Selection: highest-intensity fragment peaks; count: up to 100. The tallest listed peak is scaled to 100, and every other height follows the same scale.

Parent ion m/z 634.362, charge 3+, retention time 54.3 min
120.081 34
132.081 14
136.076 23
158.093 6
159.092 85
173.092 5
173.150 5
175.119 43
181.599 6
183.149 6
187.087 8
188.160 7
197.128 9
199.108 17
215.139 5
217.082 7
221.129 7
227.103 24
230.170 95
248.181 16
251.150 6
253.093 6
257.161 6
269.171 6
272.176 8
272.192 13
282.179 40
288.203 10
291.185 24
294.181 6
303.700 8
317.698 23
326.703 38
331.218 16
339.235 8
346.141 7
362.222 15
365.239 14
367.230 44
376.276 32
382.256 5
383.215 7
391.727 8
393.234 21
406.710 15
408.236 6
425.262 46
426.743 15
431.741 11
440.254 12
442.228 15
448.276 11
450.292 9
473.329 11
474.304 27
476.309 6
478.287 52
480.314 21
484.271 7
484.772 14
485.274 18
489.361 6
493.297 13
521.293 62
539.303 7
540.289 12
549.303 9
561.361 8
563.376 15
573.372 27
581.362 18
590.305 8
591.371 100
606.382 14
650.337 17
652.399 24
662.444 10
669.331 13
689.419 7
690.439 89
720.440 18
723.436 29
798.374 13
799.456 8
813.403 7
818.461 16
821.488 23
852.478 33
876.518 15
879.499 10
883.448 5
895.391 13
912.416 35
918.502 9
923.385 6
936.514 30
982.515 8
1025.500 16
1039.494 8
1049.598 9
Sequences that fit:
1) (tmt)-HITAAEIDTFVSLVR (prob. 0.99)
Modifications: a TMT 6/10/11-plex tag on the N-terminus | Chemical formula: C83[13C]4H142N21[15N]O25 | Calculated monoisotopic mass: 1900.0621 Da | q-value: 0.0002
Assigned peaks: 175.119 [y1], 474.304 [y4], 573.372 [y5], 720.440 [y6], 821.488 [y7], 936.514 [y8], 1049.598 [y9], 367.230 [b1], 480.314 [b2], 581.362 [b3], 291.185 [b3²⁺], 652.399 [b4], 326.703 [b4²⁺], 723.436 [b5], 362.222 [b5²⁺], 852.478 [b6], 426.743 [b6²⁺], 158.093 [y1-NH3], 257.161 [y2-NH3], 918.502 [y8-H2O], 282.179 [b3-H2O²⁺], 317.698 [b4-H2O²⁺], 339.235 [a1], 120.081 [F immonium], 230.170 [cleaved tag]
Probably co-isolated: (tmt)-TFLVWINEEDHLR (3+, m/z 634.34): 288.203 [y2], 425.262 [y3], 478.287 [b2], 540.289 [y4], 591.371 [b3], 669.331 [y5], 690.439 [b4], 798.374 [y6], 876.518 [b5], 912.416 [y7], 1025.500 [y8]

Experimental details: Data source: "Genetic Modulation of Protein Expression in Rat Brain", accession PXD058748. The sample is from Rattus norvegicus. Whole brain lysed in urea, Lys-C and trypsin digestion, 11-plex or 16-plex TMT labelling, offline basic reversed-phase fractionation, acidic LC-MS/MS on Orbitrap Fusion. Sample details: material: whole brain. Protein cleavage by trypsin. Fragment spectra were generated by HCD and measured on Orbitrap Fusion.